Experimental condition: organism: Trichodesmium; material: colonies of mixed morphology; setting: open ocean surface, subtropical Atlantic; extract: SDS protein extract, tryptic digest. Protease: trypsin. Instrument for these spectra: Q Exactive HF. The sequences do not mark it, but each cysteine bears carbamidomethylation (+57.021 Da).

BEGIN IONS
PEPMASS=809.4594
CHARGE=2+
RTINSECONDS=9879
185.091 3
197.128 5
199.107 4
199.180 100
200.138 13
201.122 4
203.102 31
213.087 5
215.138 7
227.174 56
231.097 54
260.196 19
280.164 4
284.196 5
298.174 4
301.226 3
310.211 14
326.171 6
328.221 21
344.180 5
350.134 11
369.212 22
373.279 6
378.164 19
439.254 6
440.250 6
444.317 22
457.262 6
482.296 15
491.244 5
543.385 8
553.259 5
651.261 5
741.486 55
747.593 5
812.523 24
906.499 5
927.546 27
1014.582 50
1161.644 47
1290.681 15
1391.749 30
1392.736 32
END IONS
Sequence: IITEFSDAPTVAILK (secure)
Formula: C75H124N16O23 | Bonds covered: 11 of 14 | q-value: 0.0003 | Precursor neutral mass: 1616.904 Da | Residues the ladder does not order: P9-T10, L14-K15
Ion assignments: {"260.196": "y_2", "373.279": "y_3", "444.317": "y_4", "543.385": "y_5", "741.486": "y_7", "812.523": "y_8", "927.546": "y_9", "1014.582": "y_10", "1161.644": "y_11", "1290.681": "y_12", "1391.749": "y_13", "227.174": "b_2", "328.221": "b_3", "457.262": "b_4", "310.211": "b_3-H2O", "439.254": "b_4-H2O", "199.180": "a_2", "197.128": "int. IT-H2O", "199.107": "int. PT", "201.122": "int. TV", "203.102": "int. TE-CO", "213.087": "int. TE-H2O", "215.138": "int. IT", "231.097": "int. TE", "280.164": "int. PTV-H2O", "284.196": "int. VAI", "298.174": "int. PTV", "326.171": "int. ITE-H2O", "344.180": "int. ITE", "350.134": "int. FSD", "369.212": "int. APTV", "378.164": "int. TEF", "482.296": "int. PTVAI"}